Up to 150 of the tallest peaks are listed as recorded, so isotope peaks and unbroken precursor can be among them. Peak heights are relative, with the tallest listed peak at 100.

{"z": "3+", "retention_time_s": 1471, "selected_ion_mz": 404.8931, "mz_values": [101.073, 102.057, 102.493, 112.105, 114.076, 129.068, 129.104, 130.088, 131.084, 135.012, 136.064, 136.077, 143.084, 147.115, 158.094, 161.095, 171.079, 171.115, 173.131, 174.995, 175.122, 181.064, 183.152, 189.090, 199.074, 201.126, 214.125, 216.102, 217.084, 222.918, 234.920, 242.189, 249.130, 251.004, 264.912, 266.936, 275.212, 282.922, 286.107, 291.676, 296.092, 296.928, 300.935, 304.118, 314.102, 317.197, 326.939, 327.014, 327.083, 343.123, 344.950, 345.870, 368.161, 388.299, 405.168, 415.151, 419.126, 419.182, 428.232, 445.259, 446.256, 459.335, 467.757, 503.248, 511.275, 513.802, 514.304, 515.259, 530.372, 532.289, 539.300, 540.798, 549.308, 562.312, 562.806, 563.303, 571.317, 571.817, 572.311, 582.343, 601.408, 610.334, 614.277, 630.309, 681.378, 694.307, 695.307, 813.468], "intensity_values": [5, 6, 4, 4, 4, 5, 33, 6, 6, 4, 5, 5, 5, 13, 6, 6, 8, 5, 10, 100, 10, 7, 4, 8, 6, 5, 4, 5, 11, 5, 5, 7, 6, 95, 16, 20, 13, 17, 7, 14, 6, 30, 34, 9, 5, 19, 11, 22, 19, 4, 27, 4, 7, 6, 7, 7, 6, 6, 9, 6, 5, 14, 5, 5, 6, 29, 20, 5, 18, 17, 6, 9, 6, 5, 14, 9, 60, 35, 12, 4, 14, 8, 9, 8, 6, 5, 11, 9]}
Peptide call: AN(deam)GRPLASQAAR - 99%
Molecular formula: C49H85N19O17 | Calculated monoisotopic mass: 1211.6371 Da | Cleavages seen: 9 of 11 | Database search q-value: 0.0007 | Source protein: Penicillin-binding protein (BTBSAS_30099, A0A1D2KPS3) | Protein positions: 39-50 | Neutral mass: 1211.657 Da | Residues whose order the peaks leave open: G3-R4
Fragment annotation: 101.073 [Imm-Q], 158.094 [y1-NH3], 175.122 [y1], 216.102 [a3], 249.130 [b5++], 317.197 [y3], 428.232 [y4-NH3], 445.259 [y4], 513.802 [y10++], 514.304 [y10++ isotope], 515.259 [y5-NH3], 532.289 [y5], 562.312 [y11-H2O++], 562.806 [y11-NH3++], 563.303 [y11-NH3++ isotope], 571.317 [y11++], 571.817 [y11++ isotope], 582.343 [a6], 610.334 [b6], 681.378 [b7], 813.468 [y8]

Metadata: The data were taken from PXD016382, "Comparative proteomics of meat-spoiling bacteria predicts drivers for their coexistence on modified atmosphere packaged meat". Experimental condition: material: bacterial cells; medium: meat simulation medium; time: exponential growth phase. Enzyme: trypsin. These are HCD spectra acquired on Q Exactive HF-X.